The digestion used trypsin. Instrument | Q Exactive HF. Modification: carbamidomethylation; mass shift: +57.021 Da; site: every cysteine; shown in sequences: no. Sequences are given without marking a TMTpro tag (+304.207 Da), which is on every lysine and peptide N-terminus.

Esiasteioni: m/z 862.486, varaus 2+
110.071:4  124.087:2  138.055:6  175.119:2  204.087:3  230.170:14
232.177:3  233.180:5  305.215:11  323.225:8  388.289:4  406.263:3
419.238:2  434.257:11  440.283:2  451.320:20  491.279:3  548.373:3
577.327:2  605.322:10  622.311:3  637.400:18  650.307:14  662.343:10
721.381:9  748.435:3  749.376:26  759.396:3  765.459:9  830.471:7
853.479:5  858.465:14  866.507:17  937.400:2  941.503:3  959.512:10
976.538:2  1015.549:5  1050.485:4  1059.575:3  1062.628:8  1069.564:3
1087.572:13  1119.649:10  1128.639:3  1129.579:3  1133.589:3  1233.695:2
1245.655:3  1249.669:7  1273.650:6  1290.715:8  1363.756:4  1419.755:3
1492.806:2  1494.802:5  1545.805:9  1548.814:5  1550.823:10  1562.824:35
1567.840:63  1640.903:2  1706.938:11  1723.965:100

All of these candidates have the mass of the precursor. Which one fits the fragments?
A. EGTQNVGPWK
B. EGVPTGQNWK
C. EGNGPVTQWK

EGNGPVTQWK, candidate C. Count the b and y ions that match: 8 for A, 8 for B and 17 for C.

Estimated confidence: very high
Peak annotations: 305.215: intact tag; 406.263: a1; 434.257: b1; 451.320: y1; 491.279: b2; 577.327: a3; 605.322: b3; 637.400: y2; 662.343: b4; 748.435: y3-NH3; 759.396: b5; 765.459: y3; 830.471: a6; 853.479: p-H2O²⁺; 858.465: b6; 866.507: y4; 941.503: b7-H2O; 959.512: b7; 1059.575: a8; 1062.628: y6; 1069.564: b8-H2O; 1087.572: b8; 1119.649: y7; 1233.695: y8; 1245.655: a9; 1273.650: b9; 1290.715: y9; 1723.965: p